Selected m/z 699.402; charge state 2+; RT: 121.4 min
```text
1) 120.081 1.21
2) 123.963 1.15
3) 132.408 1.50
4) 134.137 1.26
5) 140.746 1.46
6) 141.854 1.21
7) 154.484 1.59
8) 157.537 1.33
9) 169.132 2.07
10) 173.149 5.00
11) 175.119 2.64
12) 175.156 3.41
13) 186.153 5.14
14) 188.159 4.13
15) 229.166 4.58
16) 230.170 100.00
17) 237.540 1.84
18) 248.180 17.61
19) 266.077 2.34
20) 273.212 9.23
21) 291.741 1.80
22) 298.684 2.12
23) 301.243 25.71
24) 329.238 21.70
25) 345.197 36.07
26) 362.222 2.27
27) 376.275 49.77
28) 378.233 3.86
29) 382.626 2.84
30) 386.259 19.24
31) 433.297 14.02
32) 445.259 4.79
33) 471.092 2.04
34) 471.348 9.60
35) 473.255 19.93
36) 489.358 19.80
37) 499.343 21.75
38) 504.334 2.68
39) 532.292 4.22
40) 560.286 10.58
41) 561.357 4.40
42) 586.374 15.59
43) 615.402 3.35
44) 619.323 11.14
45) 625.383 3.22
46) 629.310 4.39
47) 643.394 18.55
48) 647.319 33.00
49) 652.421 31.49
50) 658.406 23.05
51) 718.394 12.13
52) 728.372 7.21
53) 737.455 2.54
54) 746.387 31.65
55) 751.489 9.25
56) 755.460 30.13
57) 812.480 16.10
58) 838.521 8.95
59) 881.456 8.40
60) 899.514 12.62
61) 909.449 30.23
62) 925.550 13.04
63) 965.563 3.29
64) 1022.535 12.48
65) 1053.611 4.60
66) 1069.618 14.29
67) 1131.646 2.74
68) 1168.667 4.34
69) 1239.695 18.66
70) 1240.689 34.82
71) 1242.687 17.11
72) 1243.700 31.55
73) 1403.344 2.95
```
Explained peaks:
* 376.275 = y1
* 489.358 = y2
* 652.421 = y3
* 751.489 = y4
* 838.521 = y5
* 925.550 = y6
* 1053.611 = y7
* 345.197 = b1
* 473.255 = b2
* 560.286 = b3
* 647.319 = b4
* 746.387 = b5
* 909.449 = b6
* 1022.535 = b7
* 471.348 = y2-H2O
* 629.310 = b4-H2O
* 728.372 = b5-H2O
* 445.259 = a2
* 532.292 = a3
* 619.323 = a4
* 718.394 = a5
* 881.456 = a6
* 230.170 = tag ion
Proposed peptide: [TMT6plex]-DQSSVYLK[TMT6plex]
Confidence: firm, 99%
Formula: C57[13C]8H106N12[15N]2O19
Calculated mass: 1396.7968 Da
Explained intensity: 51%
Bonds covered: 7 of 7
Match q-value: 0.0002
Protein match: Huntingtin (HTT, P42858)
Order not fixed by the main ion series: none

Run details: The sample originates from Homo sapiens. Sample conditions: material: lung tissue; clinical group: never-smoker lung adenocarcinoma without EGFR or ALK alteration; extract: tryptic peptides, high-pH reversed-phase fraction, global proteome; fraction: 17. Proteins were proteolysed with trypsin. Run on Q Exactive, fragmented with HCD.